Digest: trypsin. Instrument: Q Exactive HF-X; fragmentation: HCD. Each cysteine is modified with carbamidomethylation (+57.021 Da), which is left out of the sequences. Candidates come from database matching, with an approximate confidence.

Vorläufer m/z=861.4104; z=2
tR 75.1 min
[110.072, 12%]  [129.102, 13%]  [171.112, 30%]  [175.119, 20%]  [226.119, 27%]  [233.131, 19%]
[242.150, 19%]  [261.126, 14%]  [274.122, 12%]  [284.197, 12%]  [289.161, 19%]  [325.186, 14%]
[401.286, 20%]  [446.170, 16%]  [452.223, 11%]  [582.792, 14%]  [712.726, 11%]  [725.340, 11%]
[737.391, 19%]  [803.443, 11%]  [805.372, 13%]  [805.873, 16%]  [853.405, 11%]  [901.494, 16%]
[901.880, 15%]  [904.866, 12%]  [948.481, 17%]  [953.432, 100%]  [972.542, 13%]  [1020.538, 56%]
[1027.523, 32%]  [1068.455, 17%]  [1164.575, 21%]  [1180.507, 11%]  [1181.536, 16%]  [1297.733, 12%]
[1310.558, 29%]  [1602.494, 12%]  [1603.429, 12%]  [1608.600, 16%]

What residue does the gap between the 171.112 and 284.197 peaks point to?
The spacing of 113.085 matches leucine or isoleucine (L/I), whose residue mass is 113.084.

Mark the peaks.
b2+ at 171.112, y1+ at 175.119, b3+ at 284.197, y3+ at 289.161, y4+ at 452.223, y6+ at 725.340, y8+ at 953.432, y9+ at 1068.455, y12+ at 1310.558

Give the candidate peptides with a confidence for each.
VALQGNADPMCLYGGR (99%)

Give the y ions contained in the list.
y1, y3, y4, y6, y8, y9 and y12.